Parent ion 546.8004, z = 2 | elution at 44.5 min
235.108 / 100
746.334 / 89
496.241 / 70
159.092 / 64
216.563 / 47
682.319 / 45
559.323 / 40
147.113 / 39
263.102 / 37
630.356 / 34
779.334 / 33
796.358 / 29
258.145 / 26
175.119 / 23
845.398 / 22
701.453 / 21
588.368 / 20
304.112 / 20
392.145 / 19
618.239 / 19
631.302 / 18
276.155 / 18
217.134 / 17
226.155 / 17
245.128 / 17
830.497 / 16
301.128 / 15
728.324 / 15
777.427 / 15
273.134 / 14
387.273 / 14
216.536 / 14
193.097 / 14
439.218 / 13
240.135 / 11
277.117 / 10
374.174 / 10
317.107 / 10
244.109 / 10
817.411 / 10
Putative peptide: DFEIAELKK, probability 0.99
Modifications: none; Error: -0.0 ppm; Explained intensity: 23%; Cleavages seen: 4 of 8; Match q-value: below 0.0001; Organism: Bos taurus; Order not shown by the fragments: D1-F2, A5-K8
Peak identities:
  235.108 a2
  147.113 y1
  263.102 b2
  701.453 y6
  588.368 y5
  392.145 b3
  830.497 y7
Probable co-eluting peptide: KPFEEDVNWGYEK (3+), giving b2 226.155, y2 276.155, y3 439.218, y4 496.241, y5 682.319, b6 746.334, y6 796.358, b7 845.398

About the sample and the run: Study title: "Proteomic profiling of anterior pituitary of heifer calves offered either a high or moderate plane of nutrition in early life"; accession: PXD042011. The sample is from Bos taurus. Sample details: material: anterior pituitary; treatment: high plane of nutrition; time: 21 weeks of age. The sample was digested using trypsin. Acquired on Q Exactive HF with HCD.